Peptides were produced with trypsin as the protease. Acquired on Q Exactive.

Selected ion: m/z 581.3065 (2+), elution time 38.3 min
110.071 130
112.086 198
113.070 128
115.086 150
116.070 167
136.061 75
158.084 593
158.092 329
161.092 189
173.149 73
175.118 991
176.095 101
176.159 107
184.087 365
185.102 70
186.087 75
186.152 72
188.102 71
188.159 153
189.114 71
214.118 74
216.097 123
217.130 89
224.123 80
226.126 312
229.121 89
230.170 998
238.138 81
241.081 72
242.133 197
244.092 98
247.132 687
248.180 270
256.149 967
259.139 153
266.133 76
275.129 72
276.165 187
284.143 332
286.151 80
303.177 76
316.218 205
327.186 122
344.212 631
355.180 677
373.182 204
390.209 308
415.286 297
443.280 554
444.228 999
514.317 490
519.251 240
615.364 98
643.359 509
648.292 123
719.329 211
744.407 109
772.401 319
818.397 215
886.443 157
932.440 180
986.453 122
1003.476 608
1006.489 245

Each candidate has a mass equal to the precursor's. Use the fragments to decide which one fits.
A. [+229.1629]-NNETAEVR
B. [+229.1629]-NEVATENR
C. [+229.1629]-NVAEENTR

C: [+229.1629]-NVAEENTR. Per candidate, the matched b and y ions number 3 for A, 6 for B and 13 for C.

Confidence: near certain
Ion assignments: imm R-NH3 112.09 | y1-NH3 158.09 | y1 175.12 | cleaved tag 230.17 | y2-NH3 259.14 | y2 276.17 | a1 316.22 | b1 344.21 | y3-NH3 373.18 | y3 390.21 | a2 415.29 | b2 443.28 | b3 514.32 | y4 519.25 | a4 615.36 | b4 643.36 | y5 648.29 | y6 719.33 | a5 744.41 | b5 772.40 | y7 818.40 | b6 886.44